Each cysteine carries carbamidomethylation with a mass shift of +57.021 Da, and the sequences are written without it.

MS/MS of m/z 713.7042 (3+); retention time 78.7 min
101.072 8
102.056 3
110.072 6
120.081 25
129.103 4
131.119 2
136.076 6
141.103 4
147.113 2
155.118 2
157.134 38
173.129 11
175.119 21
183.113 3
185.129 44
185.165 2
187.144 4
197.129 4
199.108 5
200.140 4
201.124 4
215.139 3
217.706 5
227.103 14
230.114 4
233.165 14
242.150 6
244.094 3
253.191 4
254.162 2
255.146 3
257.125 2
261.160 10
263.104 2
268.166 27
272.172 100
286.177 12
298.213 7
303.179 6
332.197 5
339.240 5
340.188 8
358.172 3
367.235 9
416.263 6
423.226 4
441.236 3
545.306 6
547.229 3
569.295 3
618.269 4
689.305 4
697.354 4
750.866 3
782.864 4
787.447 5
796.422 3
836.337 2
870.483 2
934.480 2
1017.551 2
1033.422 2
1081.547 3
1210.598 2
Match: IALFLQNEEFM[Oxidation]K[GG]ELQR
Chance of being right: 99%
Share of listed intensity explained: 36%
Bonds covered: 10 of 15
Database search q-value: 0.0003
Source protein: CUE domain-containing protein 1 (CUEDC1, Q9NWM3)
Species: Homo sapiens
Observed mass: 2138.091 Da
Interpreted peaks:
b2 185.129
a2 157.134
Imm-F 120.081
y1 175.119
Imm-Q 101.072
b3 298.213
y3 416.263
y4 545.306
y2 303.179
internal ALF 332.197
y5 787.447
y11-NH3²⁺ 782.864
y7 1081.547
Imm-E 102.056
y6-CH4SO 870.483
y7-CH4SO 1017.551
y6 934.480
y8 1210.598

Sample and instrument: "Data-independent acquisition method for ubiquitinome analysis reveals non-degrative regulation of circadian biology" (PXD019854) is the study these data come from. The analysed material came from Homo sapiens. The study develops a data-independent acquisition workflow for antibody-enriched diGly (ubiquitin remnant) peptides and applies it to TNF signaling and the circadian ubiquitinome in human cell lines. Sample conditions: strain: U2OS; material: cells; treatment: MG132 (proteasome inhibitor); dose: 10 µM; time: 4 h; medium: DMEM with 10% fetal bovine serum; extract: diGly (K-ε-GG) antibody enrichment; fraction: pool P2. The peptides result from digestion with trypsin. Instrument: Q Exactive, HCD.